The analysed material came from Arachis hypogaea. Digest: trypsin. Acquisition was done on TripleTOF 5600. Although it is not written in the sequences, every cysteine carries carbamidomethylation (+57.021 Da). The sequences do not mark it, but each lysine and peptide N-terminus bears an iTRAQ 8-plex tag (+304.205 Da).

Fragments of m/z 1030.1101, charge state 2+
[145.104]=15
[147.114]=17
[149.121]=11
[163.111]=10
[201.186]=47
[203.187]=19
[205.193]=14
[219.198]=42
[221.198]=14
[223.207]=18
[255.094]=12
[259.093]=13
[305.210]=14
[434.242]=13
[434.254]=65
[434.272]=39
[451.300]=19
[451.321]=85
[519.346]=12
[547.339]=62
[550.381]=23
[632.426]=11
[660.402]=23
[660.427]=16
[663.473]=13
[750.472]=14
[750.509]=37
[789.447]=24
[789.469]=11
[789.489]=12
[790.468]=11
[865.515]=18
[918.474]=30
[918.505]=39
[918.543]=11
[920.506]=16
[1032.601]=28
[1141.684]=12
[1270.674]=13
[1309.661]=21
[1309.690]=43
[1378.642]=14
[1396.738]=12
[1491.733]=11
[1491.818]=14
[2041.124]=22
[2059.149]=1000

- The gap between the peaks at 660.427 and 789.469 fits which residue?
  The gap equals 129.042 and corresponds to glutamate (E), which has a residue mass of 129.043.

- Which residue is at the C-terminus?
  Lysine (K).

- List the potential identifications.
    ELLEEIYDSIVK: near certain, 99%

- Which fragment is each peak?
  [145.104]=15 [?]
[147.114]=17 [?]
[149.121]=11 [?]
[163.111]=10 [?]
[201.186]=47 [?]
[203.187]=19 [?]
[205.193]=14 [?]
[219.198]=42 [?]
[221.198]=14 [?]
[223.207]=18 [?]
[255.094]=12 [?]
[259.093]=13 [?]
[305.210]=14 [?]
[434.242]=13 [?]
[434.254]=65 [b1]
[434.272]=39 [?]
[451.300]=19 [?]
[451.321]=85 [y1]
[519.346]=12 [a2]
[547.339]=62 [b2]
[550.381]=23 [y2]
[632.426]=11 [a3]
[660.402]=23 [?]
[660.427]=16 [b3]
[663.473]=13 [y3]
[750.472]=14 [?]
[750.509]=37 [y4]
[789.447]=24 [?]
[789.469]=11 [b4]
[789.489]=12 [?]
[790.468]=11 [b4 M+1]
[865.515]=18 [y5]
[918.474]=30 [?]
[918.505]=39 [b5]
[918.543]=11 [?]
[920.506]=16 [?]
[1032.601]=28 [?]
[1141.684]=12 [y7]
[1270.674]=13 [?]
[1309.661]=21 [?]
[1309.690]=43 [b8]
[1378.642]=14 [?]
[1396.738]=12 [b9]
[1491.733]=11 [?]
[1491.818]=14 [b10-H2O]
[2041.124]=22 [?]
[2059.149]=1000 [?]

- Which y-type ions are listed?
  y1, y2, y3, y4, y5 and y7.

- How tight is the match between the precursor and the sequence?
  The computed m/z is 1030.0928; the error is therefore +16.8 ppm.

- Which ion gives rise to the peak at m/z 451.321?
  The peak at m/z 451.321 is the ion y1, which here means the last residue (K), charge 1+.

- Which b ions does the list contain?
  b1, b2, b3, b4, b5, b8 and b9.